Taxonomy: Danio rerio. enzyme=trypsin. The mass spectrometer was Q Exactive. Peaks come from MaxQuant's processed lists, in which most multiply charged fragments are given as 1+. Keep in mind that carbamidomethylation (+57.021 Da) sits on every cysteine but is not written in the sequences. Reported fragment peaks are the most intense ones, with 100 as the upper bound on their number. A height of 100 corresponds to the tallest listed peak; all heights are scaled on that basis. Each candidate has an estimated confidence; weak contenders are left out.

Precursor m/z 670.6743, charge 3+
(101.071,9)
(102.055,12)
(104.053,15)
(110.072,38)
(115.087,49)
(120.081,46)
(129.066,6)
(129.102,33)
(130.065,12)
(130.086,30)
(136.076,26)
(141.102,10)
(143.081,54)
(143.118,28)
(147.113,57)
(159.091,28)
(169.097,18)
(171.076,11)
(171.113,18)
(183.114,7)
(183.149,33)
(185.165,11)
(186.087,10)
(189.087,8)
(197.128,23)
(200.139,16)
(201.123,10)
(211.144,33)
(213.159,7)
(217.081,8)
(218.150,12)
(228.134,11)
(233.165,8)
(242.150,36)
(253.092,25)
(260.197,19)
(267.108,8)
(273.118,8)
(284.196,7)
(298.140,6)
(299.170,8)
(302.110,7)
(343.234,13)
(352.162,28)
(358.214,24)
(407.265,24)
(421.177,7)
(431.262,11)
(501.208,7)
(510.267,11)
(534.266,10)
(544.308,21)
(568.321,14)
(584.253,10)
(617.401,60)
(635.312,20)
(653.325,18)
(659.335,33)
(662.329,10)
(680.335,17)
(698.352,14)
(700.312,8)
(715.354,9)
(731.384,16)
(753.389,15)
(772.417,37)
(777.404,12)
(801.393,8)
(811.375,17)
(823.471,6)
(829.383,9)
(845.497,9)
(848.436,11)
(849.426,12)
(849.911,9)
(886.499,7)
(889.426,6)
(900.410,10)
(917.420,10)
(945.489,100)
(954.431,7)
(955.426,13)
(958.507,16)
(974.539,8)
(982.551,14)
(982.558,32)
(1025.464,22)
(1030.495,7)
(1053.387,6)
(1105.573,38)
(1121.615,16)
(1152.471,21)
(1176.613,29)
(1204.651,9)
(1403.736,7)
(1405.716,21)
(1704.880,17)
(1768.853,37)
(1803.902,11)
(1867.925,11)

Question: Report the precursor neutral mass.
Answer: Take the m/z, subtract 1.00728, multiply what remains by 3, and you get 2009.001 Da.

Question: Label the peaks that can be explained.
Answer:
147.11  y1 +K
260.20  y2 +I
407.27  y3 +F
617.40  y5 +PI
1121.62  y9
1405.72  y11 +HM(+15.99)
1768.85  y14 +AYE
1867.93  y15 +V
143.08  b2 +AA
242.15  b3 +V
129.10  y1-H2O
130.09  y1-NH3
1204.65  y10-CH4SO
115.09  a2
358.21  int(PIF)
501.21  int(AYEH)
102.06  imm(E)
104.05  imm(M)
110.07  imm(H)
120.08  imm(F)
136.08  imm(Y)

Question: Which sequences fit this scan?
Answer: AAVAYEHM(+15.99)FEEVPIFIK
Conf.: 99%

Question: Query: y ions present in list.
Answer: y1, y2, y3, y5, y9, y11, y14 and y15.